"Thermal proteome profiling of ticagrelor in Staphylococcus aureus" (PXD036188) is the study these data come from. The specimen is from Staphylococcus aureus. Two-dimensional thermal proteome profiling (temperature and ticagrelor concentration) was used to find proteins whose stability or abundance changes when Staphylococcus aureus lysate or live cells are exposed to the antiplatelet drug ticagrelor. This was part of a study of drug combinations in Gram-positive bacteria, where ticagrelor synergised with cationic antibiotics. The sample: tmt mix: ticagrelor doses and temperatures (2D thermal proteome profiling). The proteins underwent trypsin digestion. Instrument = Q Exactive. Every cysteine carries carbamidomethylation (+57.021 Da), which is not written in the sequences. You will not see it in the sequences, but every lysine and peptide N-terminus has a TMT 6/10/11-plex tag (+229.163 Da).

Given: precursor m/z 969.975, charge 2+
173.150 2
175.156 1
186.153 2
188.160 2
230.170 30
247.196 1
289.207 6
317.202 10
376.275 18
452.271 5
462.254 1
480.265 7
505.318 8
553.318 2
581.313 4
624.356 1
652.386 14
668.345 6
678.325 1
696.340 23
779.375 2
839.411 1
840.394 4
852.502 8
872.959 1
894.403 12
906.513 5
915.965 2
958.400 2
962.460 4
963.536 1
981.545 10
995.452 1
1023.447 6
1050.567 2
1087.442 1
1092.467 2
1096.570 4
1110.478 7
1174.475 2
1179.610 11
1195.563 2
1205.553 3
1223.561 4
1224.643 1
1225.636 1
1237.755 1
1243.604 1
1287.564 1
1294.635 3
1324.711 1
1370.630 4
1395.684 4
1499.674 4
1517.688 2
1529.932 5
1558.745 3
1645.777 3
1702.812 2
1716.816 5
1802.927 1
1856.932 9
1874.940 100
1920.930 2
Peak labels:
| m/z | ion |
|---|---|
| 376.275 | y(1) +K |
| 505.318 | y(2) +E |
| 652.386 | y(3) +F |
| 852.502 | y(5) +SI |
| 981.545 | y(6) +E |
| 1096.570 | y(7) +D |
| 1243.604 | y(8) +M(ox) |
| 317.202 | b(1) +S |
| 480.265 | b(2) +Y |
| 581.313 | b(3) +T |
| 696.340 | b(4) +D |
| 958.400 | b(6) +M(ox)D |
| 1087.442 | b(7) +E |
| 1174.475 | b(8) +S |
| 1287.564 | b(9) +I |
| 963.536 | y(6)-H2O |
| 1179.610 | y(8)-CH4SO |
| 1294.635 | y(9)-CH4SO |
| 1395.684 | y(10)-CH4SO |
| 1558.745 | y(11)-CH4SO |
| 462.254 | b(2)-H2O |
| 678.325 | b(4)-H2O |
| 779.375 | b(5)-CH4SO |
| 894.403 | b(6)-CH4SO |
| 1023.447 | b(7)-CH4SO |
| 1110.478 | b(8)-CH4SO |
| 1223.561 | b(9)-CH4SO |
| 1370.630 | b(10)-CH4SO |
| 1499.674 | b(11)-CH4SO |
| 289.207 | a(1) |
| 452.271 | a(2) |
| 553.318 | a(3) |
| 668.345 | a(4) |
| 230.170 | cleaved tag |
Potential peptides:
1) SYTDM(ox)DESIFEK (near certain, 99%)
Elemental formula: C79[13C]8H133N15[15N]2O30S | Monoisotopic mass: 1937.9334 Da | Explained intensity: 57% | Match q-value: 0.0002 | Precursor neutral mass: 1937.935 Da | Order taken from the database: none